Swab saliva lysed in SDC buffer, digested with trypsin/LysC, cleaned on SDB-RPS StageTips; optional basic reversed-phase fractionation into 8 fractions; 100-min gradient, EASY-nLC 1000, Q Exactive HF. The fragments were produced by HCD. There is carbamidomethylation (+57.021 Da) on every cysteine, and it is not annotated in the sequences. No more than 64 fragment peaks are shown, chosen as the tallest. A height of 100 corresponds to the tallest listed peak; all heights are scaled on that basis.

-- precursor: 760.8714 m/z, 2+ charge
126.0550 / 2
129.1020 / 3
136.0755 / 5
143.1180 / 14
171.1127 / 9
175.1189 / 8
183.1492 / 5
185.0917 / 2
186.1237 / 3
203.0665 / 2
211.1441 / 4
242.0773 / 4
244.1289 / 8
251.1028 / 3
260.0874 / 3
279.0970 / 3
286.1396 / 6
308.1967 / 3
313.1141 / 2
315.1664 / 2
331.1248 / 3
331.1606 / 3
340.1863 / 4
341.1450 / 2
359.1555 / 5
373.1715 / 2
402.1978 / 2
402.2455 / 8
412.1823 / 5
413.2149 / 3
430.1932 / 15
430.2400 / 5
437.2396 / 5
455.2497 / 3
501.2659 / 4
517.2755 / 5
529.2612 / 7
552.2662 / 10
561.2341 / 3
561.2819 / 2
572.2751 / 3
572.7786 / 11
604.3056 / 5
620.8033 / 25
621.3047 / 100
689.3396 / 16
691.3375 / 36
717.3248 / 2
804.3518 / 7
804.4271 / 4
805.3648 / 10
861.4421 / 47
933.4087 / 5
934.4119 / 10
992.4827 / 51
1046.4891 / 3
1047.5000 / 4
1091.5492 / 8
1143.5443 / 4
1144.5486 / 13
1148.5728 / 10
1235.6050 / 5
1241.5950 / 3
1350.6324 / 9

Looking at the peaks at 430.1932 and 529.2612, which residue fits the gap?
It works out to 99.0680, which fits valine (V) (residue mass 99.0684).

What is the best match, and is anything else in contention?
#1 AVDSGVMGISSDQVR (0.99)

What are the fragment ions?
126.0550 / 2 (unassigned)
129.1020 / 3 (unassigned)
136.0755 / 5 (unassigned)
143.1180 / 14 (a2)
171.1127 / 9 (b2)
175.1189 / 8 (y1)
183.1492 / 5 (unassigned)
185.0917 / 2 (unassigned)
186.1237 / 3 (unassigned)
203.0665 / 2 (int DS)
211.1441 / 4 (unassigned)
242.0773 / 4 (int DSG-H2O)
244.1289 / 8 (int SGV)
251.1028 / 3 (unassigned)
260.0874 / 3 (int DSG)
279.0970 / 3 (unassigned)
286.1396 / 6 (b3)
308.1967 / 3 (unassigned)
313.1141 / 2 (int SDQ-H2O)
315.1664 / 2 (unassigned)
331.1248 / 3 (int SDQ)
331.1606 / 3 (unassigned)
340.1863 / 4 (unassigned)
341.1450 / 2 (unassigned)
359.1555 / 5 (int VDSG)
373.1715 / 2 (b4)
402.1978 / 2 (a5)
402.2455 / 8 (y3)
412.1823 / 5 (b5-H2O)
413.2149 / 3 (unassigned)
430.1932 / 15 (b5)
430.2400 / 5 (unassigned)
437.2396 / 5 (unassigned)
455.2497 / 3 (unassigned)
501.2659 / 4 (a6)
517.2755 / 5 (y4)
529.2612 / 7 (b6)
552.2662 / 10 (unassigned)
561.2341 / 3 (unassigned)
561.2819 / 2 (unassigned)
572.2751 / 3 (unassigned)
572.7786 / 11 (unassigned)
604.3056 / 5 (y5)
620.8033 / 25 (unassigned)
621.3047 / 100 (unassigned)
689.3396 / 16 (unassigned)
691.3375 / 36 (y6)
717.3248 / 2 (b8)
804.3518 / 7 (unassigned)
804.4271 / 4 (y7)
805.3648 / 10 (unassigned)
861.4421 / 47 (y8)
933.4087 / 5 (unassigned)
934.4119 / 10 (unassigned)
992.4827 / 51 (y9)
1046.4891 / 3 (unassigned)
1047.5000 / 4 (unassigned)
1091.5492 / 8 (y10)
1143.5443 / 4 (unassigned)
1144.5486 / 13 (unassigned)
1148.5728 / 10 (y11)
1235.6050 / 5 (y12)
1241.5950 / 3 (unassigned)
1350.6324 / 9 (y13)

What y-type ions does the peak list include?
y1, y3, y4, y5, y6, y7, y8, y9, y10, y11, y12 and y13.

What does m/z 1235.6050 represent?
m/z 1235.6050: y12, the last 12 residues (SGVMGISSDQVR), charge 1+.

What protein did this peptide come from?
Protein LEG1 homolog (LEG1, Q6P5S2), residues 143 to 157.